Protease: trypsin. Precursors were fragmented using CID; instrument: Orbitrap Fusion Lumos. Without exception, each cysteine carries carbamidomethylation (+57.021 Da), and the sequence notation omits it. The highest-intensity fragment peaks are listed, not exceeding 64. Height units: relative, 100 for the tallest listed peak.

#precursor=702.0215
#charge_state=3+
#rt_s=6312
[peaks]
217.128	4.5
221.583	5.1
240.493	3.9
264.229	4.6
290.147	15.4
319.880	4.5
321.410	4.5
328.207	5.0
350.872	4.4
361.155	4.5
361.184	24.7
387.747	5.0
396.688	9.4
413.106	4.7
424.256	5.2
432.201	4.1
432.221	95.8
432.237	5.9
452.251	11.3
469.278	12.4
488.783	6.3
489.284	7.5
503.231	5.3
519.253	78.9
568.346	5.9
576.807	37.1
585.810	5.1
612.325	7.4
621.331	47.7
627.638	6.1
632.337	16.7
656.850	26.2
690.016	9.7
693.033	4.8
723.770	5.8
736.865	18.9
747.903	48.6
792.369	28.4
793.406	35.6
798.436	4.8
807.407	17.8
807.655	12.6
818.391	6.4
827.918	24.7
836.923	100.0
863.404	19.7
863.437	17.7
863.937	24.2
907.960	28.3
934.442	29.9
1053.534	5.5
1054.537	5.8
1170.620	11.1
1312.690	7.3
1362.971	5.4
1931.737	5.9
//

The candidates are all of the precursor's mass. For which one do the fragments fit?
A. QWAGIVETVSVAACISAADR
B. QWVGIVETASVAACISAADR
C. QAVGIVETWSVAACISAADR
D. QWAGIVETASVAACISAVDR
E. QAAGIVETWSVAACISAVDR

Candidate C. Matched ions (b and y): 12 for A, 12 for B, 15 for C, 1 for D and 1 for E.

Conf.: 99%
Marked peaks: 432.221 = y4, 519.253 = y5, 934.442 = y9, 792.369 = y7, 361.184 = y3, 863.404 = y8, 632.337 = y6, 290.147 = y2, 469.278 = b5, 452.251 = b5-NH3, 1170.620 = b11, 396.688 = y7++, 1312.690 = b13, 818.391 = y15++, 568.346 = b6, 1054.537 = b10-H2O isotope, 1053.534 = b10-H2O, 798.436 = b8, 361.155 = int(CIS)